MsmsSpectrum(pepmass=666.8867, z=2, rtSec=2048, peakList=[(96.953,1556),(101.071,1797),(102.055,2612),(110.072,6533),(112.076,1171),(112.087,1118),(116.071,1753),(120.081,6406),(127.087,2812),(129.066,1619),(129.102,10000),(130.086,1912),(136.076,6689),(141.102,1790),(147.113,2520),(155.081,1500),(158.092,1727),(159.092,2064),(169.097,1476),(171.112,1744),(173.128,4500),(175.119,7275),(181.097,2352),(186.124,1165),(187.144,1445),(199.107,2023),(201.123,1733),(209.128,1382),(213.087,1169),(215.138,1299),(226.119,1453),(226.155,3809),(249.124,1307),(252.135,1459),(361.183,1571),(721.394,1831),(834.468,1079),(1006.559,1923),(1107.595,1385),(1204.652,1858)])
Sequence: KPTATLAFLNTR
Certainty: 0.99
Elemental formula: C60H101N17O17 | Backbone bonds with an ion: 6 of 11 | Stretches of unproven order: A4-T5, A7-T11
Explained peaks: y1 = 175.119, immonium F = 120.081, b2 = 226.155, y9 = 1006.559, y11 = 1204.652, y6 = 721.394, y1-NH3 = 158.092, y10 = 1107.595, b2-NH3 = 209.128, immonium R-NH3 = 112.087, y7 = 834.468

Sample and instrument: Peptides were produced with trypsin as the protease. Spectra were acquired by HCD fragmentation.